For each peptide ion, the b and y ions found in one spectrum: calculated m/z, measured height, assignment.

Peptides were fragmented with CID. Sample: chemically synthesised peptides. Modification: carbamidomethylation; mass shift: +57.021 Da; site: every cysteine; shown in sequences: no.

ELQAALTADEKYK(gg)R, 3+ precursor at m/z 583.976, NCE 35
243.134(2) [b2];
354.711(5) [y4++];
371.193(1) [b3];
419.233(7) [y5++];
476.746(5) [y6++];
512.265(16) [y7++];
562.788(64) [y8++];
619.330(100) [y9++];
654.849(73) [y10++];
690.367(57) [y11++];
754.397(31) [y12++]

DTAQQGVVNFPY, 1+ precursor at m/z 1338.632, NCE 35
700.326(6) [b7];
795.404(2) [y7];
799.394(11) [b8];
913.437(7) [b9];
923.462(3) [y8];
1051.521(2) [y9];
1060.506(100) [b10];
1122.558(2) [y10];
1157.559(2) [b11]

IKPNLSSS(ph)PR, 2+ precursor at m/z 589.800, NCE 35
175.119(3) [y1];
242.186(22) [b2];
272.172(32) [y2];
420.684(6) [y7++];
439.170(2) [y3];
469.211(45) [y8++];
502.744(2) [b9++];
526.202(3) [y4];
533.258(12) [y9++];
566.366(4) [b5];
613.234(7) [y5];
726.318(2) [y6];
740.430(3) [b7];
840.361(7) [y7];
907.428(10) [b8];
937.414(100) [y8]

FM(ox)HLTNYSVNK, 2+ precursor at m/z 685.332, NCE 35
261.156(40) [y2];
413.209(18) [y7++];
447.256(6) [y4];
462.208(1) [b7++];
469.751(7) [y8++];
505.724(17) [b8++];
538.280(12) [y9++];
545.254(1) [b4];
555.258(71) [b9++];
610.320(8) [y5];
611.798(90) [y10++];
612.279(31) [b10++];
646.302(10) [b5];
724.362(2) [y6];
760.345(2) [b6];
923.408(3) [b7];
938.494(3) [y8];
1075.553(13) [y9];
1109.508(100) [b9];
1222.589(31) [y10];
1223.551(15) [b10]

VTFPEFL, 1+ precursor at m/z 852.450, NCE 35
279.170(5) [y2];
445.245(2) [b4];
505.266(100) [y4];
574.287(10) [b5];
652.334(40) [y5];
721.356(44) [b6];
753.382(1) [y6]

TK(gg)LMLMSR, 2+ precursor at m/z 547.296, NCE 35
175.119(2) [y1];
262.151(9) [y2];
344.193(24) [b2];
393.191(19) [y3];
457.277(21) [b3];
496.773(13) [y7++];
506.276(24) [y4];
588.317(9) [b4];
637.316(41) [y5];
701.401(11) [b5];
750.400(100) [y6];
832.442(7) [b6];
919.474(2) [b7]

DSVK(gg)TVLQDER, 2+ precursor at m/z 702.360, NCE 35
302.135(4) [b3];
304.162(50) [y2];
419.188(28) [y3];
429.240(3) [b7++];
544.273(23) [b4];
547.247(51) [y4];
551.796(72) [y8++];
601.330(44) [y9++];
645.320(63) [b5];
660.331(75) [y5];
744.389(19) [b6];
759.400(41) [y6];
857.473(24) [b7];
860.447(100) [y7];
985.531(18) [b8];
1100.558(30) [b9];
1102.585(16) [y8];
1229.601(8) [b10]

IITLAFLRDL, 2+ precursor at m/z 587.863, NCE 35
247.129(12) [y2];
328.223(6) [b3];
403.230(18) [y3];
424.255(29) [y7++];
441.307(12) [b4];
464.803(35) [b8++];
474.779(41) [y8++];
512.344(18) [b5];
516.314(24) [y4];
522.316(24) [b9++];
531.321(100) [y9++];
659.413(6) [b6];
663.382(24) [y5];
734.420(24) [y6];
772.497(6) [b7];
847.504(6) [y7];
928.598(24) [b8];
948.551(29) [y8];
1043.625(12) [b9]

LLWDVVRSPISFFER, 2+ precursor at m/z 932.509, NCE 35
413.255(1) [b3];
441.763(1) [b7++];
451.230(3) [y3];
528.282(4) [b4];
569.804(2) [y9++];
598.298(3) [y4];
619.338(2) [y10++];
627.350(4) [b5];
668.872(100) [y11++];
685.330(9) [y5];
726.419(12) [b6];
798.414(3) [y6];
819.425(7) [y13++];
845.454(2) [b14++];
875.967(3) [y14++];
882.520(17) [b7];
895.467(26) [y7];
969.552(7) [b8];
982.499(35) [y8];
1066.604(1) [b9];
1179.688(11) [b10];
1266.720(5) [b11];
1413.789(6) [b12];
1560.857(4) [b13];
1689.900(20) [b14]

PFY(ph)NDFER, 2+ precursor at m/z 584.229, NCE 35
175.119(6) [y1];
245.128(9) [b2];
304.162(6) [y2];
451.230(48) [y3];
488.158(15) [b3];
535.703(100) [y7++];
566.257(21) [y4];
602.201(5) [b4];
680.300(19) [y5];
717.228(39) [b5];
864.296(3) [b6];
923.329(61) [y6];
993.339(11) [b7];
1070.398(41) [y7]

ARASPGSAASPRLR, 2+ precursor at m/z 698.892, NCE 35
444.304(22) [y3];
540.289(11) [b6];
541.357(22) [y4];
555.294(44) [b12++];
585.323(22) [y12++];
611.836(100) [b13++];
627.321(22) [b7];
628.389(22) [y5];
663.373(11) [y13++];
856.427(22) [b10];
1011.569(11) [y10];
1109.581(11) [b12];
1169.639(11) [y12];
1222.665(22) [b13]